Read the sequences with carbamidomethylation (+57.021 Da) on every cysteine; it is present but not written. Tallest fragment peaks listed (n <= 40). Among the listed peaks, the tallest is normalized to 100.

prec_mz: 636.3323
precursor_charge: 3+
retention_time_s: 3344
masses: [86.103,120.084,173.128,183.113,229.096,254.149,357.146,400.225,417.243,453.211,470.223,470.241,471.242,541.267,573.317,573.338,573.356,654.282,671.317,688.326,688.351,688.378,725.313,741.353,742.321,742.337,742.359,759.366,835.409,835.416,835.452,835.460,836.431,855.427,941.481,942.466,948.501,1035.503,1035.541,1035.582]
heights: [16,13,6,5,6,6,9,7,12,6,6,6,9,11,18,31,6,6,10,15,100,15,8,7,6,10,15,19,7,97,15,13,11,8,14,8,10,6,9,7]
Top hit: NNQLAFALSLFN(deam)GVLER (99%)
Formula: C86H135N23O26
Matched intensity: 68%
Observed mass: 1905.975 Da
Matched peaks: 688.351 -> b6; 835.416 -> y7; 573.338 -> y5; 759.366 -> b7; 742.359 -> b7-NH3; 941.481 -> b9-H2O; 120.084 -> F immonium; 417.243 -> y3; 541.267 -> b5; 948.501 -> y8; 671.317 -> b6-NH3; 1035.541 -> y9; 357.146 -> b3; 855.427 -> b8-NH3; 942.466 -> b9-NH3; 400.225 -> y3-NH3; 741.353 -> b7-H2O; 470.241 -> b4; 453.211 -> b4-NH3; 229.096 -> b2

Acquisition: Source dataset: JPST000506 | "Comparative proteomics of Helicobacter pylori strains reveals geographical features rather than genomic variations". Sample conditions: organism: Helicobacter pylori. The digest was prepared with trypsin.